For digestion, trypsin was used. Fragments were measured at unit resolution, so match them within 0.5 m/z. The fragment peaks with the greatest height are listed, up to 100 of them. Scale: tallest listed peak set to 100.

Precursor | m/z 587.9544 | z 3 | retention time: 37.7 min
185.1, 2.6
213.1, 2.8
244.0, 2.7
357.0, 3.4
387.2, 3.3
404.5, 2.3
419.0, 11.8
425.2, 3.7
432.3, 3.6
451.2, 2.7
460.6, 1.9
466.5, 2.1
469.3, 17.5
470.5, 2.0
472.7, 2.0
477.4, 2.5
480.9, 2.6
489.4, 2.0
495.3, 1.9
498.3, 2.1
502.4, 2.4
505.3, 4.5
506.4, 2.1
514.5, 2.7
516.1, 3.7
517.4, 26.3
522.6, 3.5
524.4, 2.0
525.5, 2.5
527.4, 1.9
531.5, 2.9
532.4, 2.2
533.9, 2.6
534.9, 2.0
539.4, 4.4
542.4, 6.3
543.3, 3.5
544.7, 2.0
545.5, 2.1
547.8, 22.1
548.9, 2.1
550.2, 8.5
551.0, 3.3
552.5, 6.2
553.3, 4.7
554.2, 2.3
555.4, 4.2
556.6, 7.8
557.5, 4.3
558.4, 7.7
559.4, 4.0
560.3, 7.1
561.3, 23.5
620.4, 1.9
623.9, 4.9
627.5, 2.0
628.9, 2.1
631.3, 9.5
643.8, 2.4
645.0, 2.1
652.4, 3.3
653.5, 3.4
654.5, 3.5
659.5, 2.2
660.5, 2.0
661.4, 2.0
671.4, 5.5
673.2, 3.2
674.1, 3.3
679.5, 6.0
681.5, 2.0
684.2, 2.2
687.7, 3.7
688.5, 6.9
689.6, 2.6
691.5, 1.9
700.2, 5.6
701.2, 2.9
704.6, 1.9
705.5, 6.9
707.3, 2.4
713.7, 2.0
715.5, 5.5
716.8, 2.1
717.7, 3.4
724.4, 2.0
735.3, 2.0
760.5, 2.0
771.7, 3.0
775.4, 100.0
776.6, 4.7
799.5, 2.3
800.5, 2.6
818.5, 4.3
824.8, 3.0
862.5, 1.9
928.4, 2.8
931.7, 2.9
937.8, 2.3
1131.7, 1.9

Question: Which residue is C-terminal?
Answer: Lysine, written K.

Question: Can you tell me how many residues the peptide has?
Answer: 15 residues in total.

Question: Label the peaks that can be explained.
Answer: 213.1 b2 | 387.2 b3 | 469.3 y8++ | 517.4 y13+++ | 558.4 y5 | 631.3 b5 | 671.4 y6 | 775.4 y13++ | 800.5 y7 | 1131.7 y10

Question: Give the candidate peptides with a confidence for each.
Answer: LVC[Propionamide]EDPPHELPQEGK
Assignment confidence: probable, 90%

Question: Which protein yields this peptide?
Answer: cGMP-dependent 3',5'-cyclic phosphodiesterase (Pde2a, Q922S4, Mus musculus), residues 90 to 104; it is shared, with other genes numbering 2.

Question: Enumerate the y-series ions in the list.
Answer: y5, y6, y7, y8, y10 and y13.